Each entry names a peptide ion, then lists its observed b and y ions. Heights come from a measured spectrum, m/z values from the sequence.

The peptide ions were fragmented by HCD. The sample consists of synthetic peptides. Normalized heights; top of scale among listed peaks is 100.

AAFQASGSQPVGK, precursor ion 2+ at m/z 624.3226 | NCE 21
> 147.113		10 [y1]
> 204.134		51 [y2]
> 290.150		19 [b3]
> 400.255		65 [y4]
> 418.208		33 [b4]
> 479.751		29 [y10++]
> 489.246		50 [b5]
> 528.314		9 [y5]
> 553.285		100 [y11++]
> 576.278		18 [b6]
> 633.299		6 [b7]
> 672.367		38 [y7]
> 759.400		95 [y8]
> 830.437		91 [y9]
> 848.390		27 [b9]
> 958.495		27 [y10]
> 1044.511		29 [b11]

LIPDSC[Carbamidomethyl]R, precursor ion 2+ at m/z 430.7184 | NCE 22
> 175.119		1 [y1]
> 227.175		15 [b2]
> 317.634		100 [y5++]
> 335.150		1 [y2]
> 374.176		1 [y6++]
> 422.182		3 [y3]
> 537.209		2 [y4]
> 634.261		61 [y5]

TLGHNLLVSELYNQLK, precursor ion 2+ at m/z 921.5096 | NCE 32
> 147.113		25 [y1]
> 215.139		11 [b2]
> 260.197		35 [y2]
> 272.160		3 [b3]
> 388.255		20 [y3]
> 409.219		55 [b4]
> 502.298		55 [y4]
> 523.262		71 [b5]
> 532.790		12 [b10++]
> 547.298		2 [y9++]
> 589.332		8 [b11++]
> 636.346		77 [b6]
> 660.382		2 [y11++]
> 665.362		42 [y5]
> 670.864		4 [b12++]
> 727.886		5 [b13++]
> 749.430		52 [b7]
> 778.446		28 [y6]
> 785.933		30 [y13++]
> 791.915		10 [b14++]
> 814.444		24 [y14++]
> 848.499		48 [b8]
> 870.986		5 [y15++]
> 907.488		18 [y7]
> 935.531		10 [b9]
> 994.520		100 [y8]
> 1064.573		21 [b10]
> 1093.589		82 [y9]
> 1177.658		25 [b11]
> 1206.673		68 [y10]
> 1319.757		39 [y11]
> 1340.721		9 [b12]
> 1433.800		45 [y12]
> 1454.764		6 [b13]
> 1570.859		2 [y13]
> 1582.822		4 [b14]
> 1627.880		5 [y14]

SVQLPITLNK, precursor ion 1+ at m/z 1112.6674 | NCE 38
> 147.113		7 [y1]
> 187.108		37 [b2]
> 261.156		33 [y2]
> 315.166		100 [b3]
> 374.240		12 [y3]
> 428.250		10 [b4]
> 475.287		35 [y4]
> 525.303		8 [b5]
> 685.424		24 [y6]